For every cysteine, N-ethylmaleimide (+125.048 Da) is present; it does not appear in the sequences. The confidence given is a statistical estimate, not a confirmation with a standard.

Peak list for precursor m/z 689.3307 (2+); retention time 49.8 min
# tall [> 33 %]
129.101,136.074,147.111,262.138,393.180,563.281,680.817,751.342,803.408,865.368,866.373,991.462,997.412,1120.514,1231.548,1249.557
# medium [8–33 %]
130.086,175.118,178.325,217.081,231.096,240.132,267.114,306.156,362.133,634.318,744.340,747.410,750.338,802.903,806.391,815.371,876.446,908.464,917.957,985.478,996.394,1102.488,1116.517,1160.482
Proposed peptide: KEEDELAGLMDK (0.99)
Modified residues: none; Intensity explained: 56%; Residues the ladder does not order: G8-L9
Ion assignments: y1 (147.111); y2 (262.138); y3 (393.180); y5 (563.281); y6 (634.318); y7 (747.410); y8 (876.446); y9 (991.462); y10 (1120.514); y11 (1249.557); b6 (744.340); b7 (815.371); b9 (985.478); b10 (1116.517); b11 (1231.548); y1-H2O (129.101); y1-NH3 (130.086); y10-H2O (1102.488); b2-H2O (240.132); precursor-NH3++ (680.817)

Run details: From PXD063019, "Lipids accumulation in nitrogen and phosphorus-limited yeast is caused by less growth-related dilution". Organisms in this study: Yarrowia lipolytica and Rhodotorula toruloides. Conditions of this sample: strain: IFO0880; material: cells; method: label-free data-dependent acquisition, Orbitrap Fusion Lumos. Digested with trypsin. Ion dissociation was performed by HCD.